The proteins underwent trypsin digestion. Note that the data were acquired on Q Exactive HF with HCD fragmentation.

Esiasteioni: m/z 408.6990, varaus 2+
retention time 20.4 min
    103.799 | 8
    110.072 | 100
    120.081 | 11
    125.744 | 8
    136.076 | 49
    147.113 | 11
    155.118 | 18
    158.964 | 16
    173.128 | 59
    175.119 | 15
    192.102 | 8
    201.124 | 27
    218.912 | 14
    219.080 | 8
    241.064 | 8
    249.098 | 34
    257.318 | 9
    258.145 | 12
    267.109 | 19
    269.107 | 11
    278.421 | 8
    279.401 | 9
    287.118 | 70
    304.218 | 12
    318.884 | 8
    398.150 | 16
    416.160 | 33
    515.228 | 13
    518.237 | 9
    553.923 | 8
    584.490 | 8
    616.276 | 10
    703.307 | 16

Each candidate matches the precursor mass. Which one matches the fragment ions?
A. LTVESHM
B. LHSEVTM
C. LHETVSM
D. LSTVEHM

Option: D; peptide: LSTVEHM. Ion types: b and y; matched: 2 for A, 1 for B, 1 for C and 6 for D.

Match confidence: almost certain
Fragment matches: imm(H) at 110.072 | a(2) at 173.128 | b(2) at 201.124 | internal EH-H2O at 249.098 | internal EH at 267.109 | y(2)-H2O at 269.107 | y(2) at 287.118 | y(3)-H2O at 398.150 | y(3) at 416.160 | y(4) at 515.228 | y(5) at 616.276 | y(6) at 703.307